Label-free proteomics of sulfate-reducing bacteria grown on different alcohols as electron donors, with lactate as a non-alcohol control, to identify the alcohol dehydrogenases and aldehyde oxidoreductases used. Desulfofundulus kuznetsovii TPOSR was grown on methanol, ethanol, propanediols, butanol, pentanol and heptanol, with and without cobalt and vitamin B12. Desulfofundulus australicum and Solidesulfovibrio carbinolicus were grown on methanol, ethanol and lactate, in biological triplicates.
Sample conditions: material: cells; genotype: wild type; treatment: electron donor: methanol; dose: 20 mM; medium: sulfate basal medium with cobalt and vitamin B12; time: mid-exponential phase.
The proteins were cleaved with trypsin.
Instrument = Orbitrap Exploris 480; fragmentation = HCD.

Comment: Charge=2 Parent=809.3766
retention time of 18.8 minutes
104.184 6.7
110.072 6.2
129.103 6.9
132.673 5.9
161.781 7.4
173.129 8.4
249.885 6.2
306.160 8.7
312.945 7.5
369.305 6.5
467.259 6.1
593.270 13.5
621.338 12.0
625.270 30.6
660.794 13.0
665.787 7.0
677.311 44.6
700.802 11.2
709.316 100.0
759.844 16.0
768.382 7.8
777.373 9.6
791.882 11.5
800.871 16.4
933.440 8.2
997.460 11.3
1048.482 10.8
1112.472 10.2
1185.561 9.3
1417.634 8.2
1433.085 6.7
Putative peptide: VTPAHDM[+15.9949]NDFELGR [99%]
Modifications: oxidation on M7 | Elemental formula: C68H104N20O24S | Precursor mass error: +8.2 ppm | Intensity explained: 66% | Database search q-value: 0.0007 | Neutral mass: 1616.739 Da | Stretches of unproven order: M7-D9, F10-R14
Interpreted peaks: 709.316: y12++ | 625.270: y10++ | 800.871: precursor-NH3++ | 759.844: y13++ | 593.270: y10-CH4SO++ | 660.794: y11++ | 621.338: y5 | 997.460: y8 | 700.802: y12-NH3++ | 1048.482: y9-CH4SO | 1112.472: y9 | 777.373: precursor-CH4SO++ | 306.160: int PAH | 173.129: a2 | 1417.634: y12 | 110.072: imm. H